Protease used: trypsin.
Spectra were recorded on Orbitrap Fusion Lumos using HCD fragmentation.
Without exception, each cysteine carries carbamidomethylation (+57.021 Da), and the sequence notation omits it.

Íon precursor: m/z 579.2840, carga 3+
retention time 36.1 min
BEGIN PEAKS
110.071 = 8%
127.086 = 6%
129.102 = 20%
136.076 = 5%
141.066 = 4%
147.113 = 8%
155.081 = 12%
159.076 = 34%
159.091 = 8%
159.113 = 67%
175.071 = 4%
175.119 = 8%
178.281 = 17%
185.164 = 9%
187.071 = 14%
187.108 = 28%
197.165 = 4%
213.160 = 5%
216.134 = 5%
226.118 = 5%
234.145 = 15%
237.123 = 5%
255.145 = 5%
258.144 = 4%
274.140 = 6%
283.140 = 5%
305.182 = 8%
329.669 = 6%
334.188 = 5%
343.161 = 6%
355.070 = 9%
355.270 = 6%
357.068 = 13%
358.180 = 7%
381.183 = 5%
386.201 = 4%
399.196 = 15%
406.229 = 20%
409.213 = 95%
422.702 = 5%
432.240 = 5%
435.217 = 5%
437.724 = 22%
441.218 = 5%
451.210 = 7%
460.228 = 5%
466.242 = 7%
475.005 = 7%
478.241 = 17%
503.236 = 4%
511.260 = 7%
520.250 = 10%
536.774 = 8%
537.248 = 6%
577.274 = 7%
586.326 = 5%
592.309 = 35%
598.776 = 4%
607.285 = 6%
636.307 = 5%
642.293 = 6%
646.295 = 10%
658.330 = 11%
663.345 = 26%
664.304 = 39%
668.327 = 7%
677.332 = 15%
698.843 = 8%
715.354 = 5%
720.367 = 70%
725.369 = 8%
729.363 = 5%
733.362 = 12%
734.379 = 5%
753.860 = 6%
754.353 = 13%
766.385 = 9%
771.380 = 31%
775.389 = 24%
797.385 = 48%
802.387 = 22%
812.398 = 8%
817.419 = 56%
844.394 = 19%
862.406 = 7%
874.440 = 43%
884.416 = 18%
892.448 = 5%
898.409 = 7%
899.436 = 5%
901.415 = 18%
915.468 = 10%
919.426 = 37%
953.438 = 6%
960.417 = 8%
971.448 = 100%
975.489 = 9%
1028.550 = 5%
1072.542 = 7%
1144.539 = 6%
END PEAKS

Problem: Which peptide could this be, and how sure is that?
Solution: DAPVHGSPTGPGAWTASK, probability 99%

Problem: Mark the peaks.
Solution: 409.21: y8(2+), 720.37: y7, 817.42: y8, 874.44: y9, 664.30: b7, 919.43: b10, 592.31: y5, 159.08: a2, 663.35: y6, 775.39: y16(2+), 437.72: y9(2+), 129.10: y1-H2O, 406.23: y4, 844.39: b9-H2O, 901.42: b10-H2O, 478.24: internal PVHGS, 234.15: y2, 677.33: y14(2+), 187.07: b2, 155.08: internal GP, 646.30: b7-H2O, 520.25: b5, 766.39: y16-H2O(2+), 975.49: y10, 305.18: y3, 147.11: y1, 536.77: y11(2+), 110.07: H immonium, 159.09: W immonium, 862.41: b9, 668.33: y14-H2O(2+), 1072.54: y11, 577.27: b6, 451.21: b10-H2O(2+), 127.09: internal GP-CO, 1144.54: b13, 537.25: b12(2+), 343.16: internal GSPT, 381.18: b8(2+), 283.14: internal GPGA, 422.70: b9-H2O(2+), 636.31: a7, 216.13: y2-H2O, 226.12: internal PGA, 334.19: internal PVH

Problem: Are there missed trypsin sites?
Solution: No, none.

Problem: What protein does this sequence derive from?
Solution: Programmed cell death protein 2-like (PDCD2L, Q9BRP1), residues 14 to 31.

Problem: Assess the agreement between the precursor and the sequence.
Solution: The expected m/z is 579.2848, making the error -1.4 ppm.

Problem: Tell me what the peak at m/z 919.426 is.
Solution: What appears at m/z 919.426 is b10, namely the first 10 residues (DAPVHGSPTG), charge 1+.